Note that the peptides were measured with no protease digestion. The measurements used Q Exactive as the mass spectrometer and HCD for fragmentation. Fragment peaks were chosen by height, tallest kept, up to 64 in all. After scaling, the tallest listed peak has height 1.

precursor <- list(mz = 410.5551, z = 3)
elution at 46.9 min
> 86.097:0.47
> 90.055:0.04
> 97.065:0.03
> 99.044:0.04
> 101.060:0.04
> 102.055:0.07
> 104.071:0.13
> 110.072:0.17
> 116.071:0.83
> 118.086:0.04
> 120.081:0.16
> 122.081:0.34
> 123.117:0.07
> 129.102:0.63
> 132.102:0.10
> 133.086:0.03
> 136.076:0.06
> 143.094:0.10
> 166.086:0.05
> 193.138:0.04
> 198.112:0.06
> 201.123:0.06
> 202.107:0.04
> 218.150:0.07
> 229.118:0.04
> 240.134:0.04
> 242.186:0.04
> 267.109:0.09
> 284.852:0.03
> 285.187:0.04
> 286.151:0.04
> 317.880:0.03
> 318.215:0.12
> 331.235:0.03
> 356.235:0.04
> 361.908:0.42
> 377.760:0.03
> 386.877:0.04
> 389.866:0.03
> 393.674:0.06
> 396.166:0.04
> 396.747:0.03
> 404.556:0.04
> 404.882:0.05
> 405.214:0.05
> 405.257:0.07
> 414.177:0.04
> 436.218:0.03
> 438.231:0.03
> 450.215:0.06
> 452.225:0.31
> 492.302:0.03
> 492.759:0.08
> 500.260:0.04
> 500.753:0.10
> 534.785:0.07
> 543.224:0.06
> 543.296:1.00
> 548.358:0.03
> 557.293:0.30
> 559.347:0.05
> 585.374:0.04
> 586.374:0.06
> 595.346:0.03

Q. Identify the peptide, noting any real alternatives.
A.
  HEFEKDILKA [very high]

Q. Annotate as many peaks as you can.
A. imm(L/I) = 86.097, y1 = 90.055, imm(E) = 102.055, imm(H) = 110.072, imm(F) = 120.081, y2-NH3 = 201.123, y2 = 218.150, b2 = 267.109, y3 = 331.235, b6^2+ = 393.674, b3-H2O = 396.166, prec-H2O^3+ = 404.556, prec-NH3^3+ = 404.882, prec-NH3^3+ 13C = 405.214, b3 = 414.177, b7^2+ = 450.215, b4 = 543.224, y5 = 559.347

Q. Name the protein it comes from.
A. Cilia- and flagella-associated protein 263 (CFAP263, Q9H0I3), residues 148 to 157.

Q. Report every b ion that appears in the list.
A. b2, b3, b4, b6 and b7.

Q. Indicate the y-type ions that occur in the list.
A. y1, y2, y3 and y5.